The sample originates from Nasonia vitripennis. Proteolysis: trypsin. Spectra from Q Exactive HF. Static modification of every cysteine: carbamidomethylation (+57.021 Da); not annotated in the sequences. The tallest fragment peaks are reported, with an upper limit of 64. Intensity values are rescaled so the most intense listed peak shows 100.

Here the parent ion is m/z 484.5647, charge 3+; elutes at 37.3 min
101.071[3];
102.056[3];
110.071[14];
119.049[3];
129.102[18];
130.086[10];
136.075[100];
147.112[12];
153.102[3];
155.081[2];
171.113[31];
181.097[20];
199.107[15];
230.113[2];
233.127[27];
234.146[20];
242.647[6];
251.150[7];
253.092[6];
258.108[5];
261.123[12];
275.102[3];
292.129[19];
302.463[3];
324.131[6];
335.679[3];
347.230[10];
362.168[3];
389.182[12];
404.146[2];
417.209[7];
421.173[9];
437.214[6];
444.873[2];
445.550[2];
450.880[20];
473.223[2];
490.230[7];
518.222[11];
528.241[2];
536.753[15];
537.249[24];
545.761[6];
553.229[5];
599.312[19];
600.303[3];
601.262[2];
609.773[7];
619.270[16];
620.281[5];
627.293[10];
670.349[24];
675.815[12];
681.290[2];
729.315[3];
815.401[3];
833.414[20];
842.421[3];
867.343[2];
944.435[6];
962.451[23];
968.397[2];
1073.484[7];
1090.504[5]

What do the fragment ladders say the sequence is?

Precursor m/z 484.5647, charge 3+, neutral mass 1450.672 Da.

y series read C-terminus first; origin at water plus a proton (19.018):
y1 147.112: +128.094 = K
y2 234.146: +87.034 = S
y3 347.230: +113.084 = L/I
y5 599.312: +252.082 = a gap that could be D + H
y6 670.349: +71.037 = A
y7 833.414: +163.065 = Y
y8 962.451: +129.037 = E
y9 1090.504: +128.053 = Q
Between the last y ion and the whole peptide (MH+): 361.18 = a gap (residues unknown)

b ions: N-terminus first, starting mass one proton (1.007):
b2 199.107: +198.100 = a gap that could be P + T
b3 362.168: +163.061 = Y
b4 490.230: +128.062 = Q
b5 619.270: +129.040 = E
b(n) 968.397: +349.127 = a gap that could be W + Y

Given the precursor mass, the b ion at 968.397 and the y ion at 599.312 break bonds that are 115.02 apart: D
Given the precursor mass, the b ion at 968.397 and the y ion at 347.230 break bonds that are 137.06 apart: H

Combined: [198.100]YQEYADHLSK. These steps give only the mass of each gap. Mass does not tell L from I, so L stands for either.

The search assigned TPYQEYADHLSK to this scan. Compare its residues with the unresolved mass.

- TP: calculated 198.100, observed 198.100
Total: 1450.673 Da calculated, 1450.672 Da from the precursor.

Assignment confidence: 99%
Fragment annotation:
mz,ion
101.071,Q immonium
102.056,E immonium
110.071,H immonium
129.102,y1-H2O
130.086,y1-NH3
136.075,Y immonium
147.112,y1
171.113,a2
181.097,b2-H2O
199.107,b2
230.113,QE-CO internal
233.127,PY-CO internal
234.146,y2
242.647,y4 2+
251.150,HL internal
253.092,DH internal
258.108,QE internal
261.123,PY internal
292.129,YQ internal
324.131,ADH internal
335.679,y6 2+
347.230,y3
362.168,b3
389.182,PYQ internal
417.209,y7 2+
421.173,YQE internal
437.214,ADHL internal
450.880,y11 3+
473.223,y8-NH3 2+
490.230,b4
518.222,PYQE internal
536.753,y9-H2O 2+
537.249,y9-NH3 2+
545.761,y9 2+
553.229,b9 2+
599.312,y5
601.262,b5-H2O
609.773,b10 2+
619.270,b5
627.293,y10 2+
670.349,y6
675.815,y11 2+
681.290,PYQEY internal
815.401,y7-H2O
833.414,y7
944.435,y8-H2O
962.451,y8
968.397,b8
1073.484,y9-NH3
1090.504,y9